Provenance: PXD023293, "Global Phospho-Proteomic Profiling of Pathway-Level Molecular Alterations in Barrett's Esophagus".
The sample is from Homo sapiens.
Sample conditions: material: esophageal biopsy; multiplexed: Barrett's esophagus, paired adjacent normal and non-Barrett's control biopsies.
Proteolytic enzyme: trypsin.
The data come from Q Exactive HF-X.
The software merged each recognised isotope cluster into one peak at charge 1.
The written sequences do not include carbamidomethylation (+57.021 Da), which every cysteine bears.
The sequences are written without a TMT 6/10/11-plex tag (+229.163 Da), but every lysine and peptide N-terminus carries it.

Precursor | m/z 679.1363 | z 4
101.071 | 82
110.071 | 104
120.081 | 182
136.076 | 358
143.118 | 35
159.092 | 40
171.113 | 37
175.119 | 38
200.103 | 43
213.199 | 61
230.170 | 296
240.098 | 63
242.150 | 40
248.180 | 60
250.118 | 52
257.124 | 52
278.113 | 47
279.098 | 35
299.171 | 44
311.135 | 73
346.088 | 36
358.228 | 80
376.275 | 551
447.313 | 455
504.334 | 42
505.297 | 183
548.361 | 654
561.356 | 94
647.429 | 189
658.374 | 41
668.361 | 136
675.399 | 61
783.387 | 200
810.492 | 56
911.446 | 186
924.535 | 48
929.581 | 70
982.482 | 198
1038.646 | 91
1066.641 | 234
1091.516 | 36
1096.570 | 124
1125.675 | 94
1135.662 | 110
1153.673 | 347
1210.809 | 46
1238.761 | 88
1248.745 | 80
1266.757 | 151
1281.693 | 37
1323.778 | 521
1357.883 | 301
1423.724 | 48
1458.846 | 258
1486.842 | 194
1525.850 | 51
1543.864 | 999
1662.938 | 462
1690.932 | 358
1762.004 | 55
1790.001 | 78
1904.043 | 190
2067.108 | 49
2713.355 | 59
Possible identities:
- DKVAGHSLGYGFVNYVTAK [0.99]
Modifications: only the fixed ones
Chemical formula: C117[13C]12H200N27[15N]3O33
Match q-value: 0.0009
Protein's organism: Homo sapiens
Matched peaks: 1543.864 -> b(11), 548.361 -> y(3), 376.275 -> y(1), 1323.778 -> b(9), 1662.938 -> a(12), 447.313 -> y(2), 1690.932 -> b(12), 136.076 -> immonium Y, 1153.673 -> b(7), 230.170 -> cleaved tag, 1458.846 -> a(10), 1066.641 -> b(6), 1486.842 -> b(10), 1904.043 -> b(14), 647.429 -> y(4), 120.081 -> immonium F, 1266.757 -> b(8), 1135.662 -> b(7)-18, 110.071 -> immonium H, 1125.675 -> a(7), 1038.646 -> a(6), 1238.761 -> a(8), 1248.745 -> b(8)-18, 1790.001 -> b(13), 929.581 -> b(5), 810.492 -> y(5), 1762.004 -> a(13), 250.118 -> internal-NY-28, 1525.850 -> b(11)-18, 2067.108 -> b(15), 924.535 -> y(6), 278.113 -> internal-NY, 171.113 -> internal-VA, 143.118 -> internal-VA-28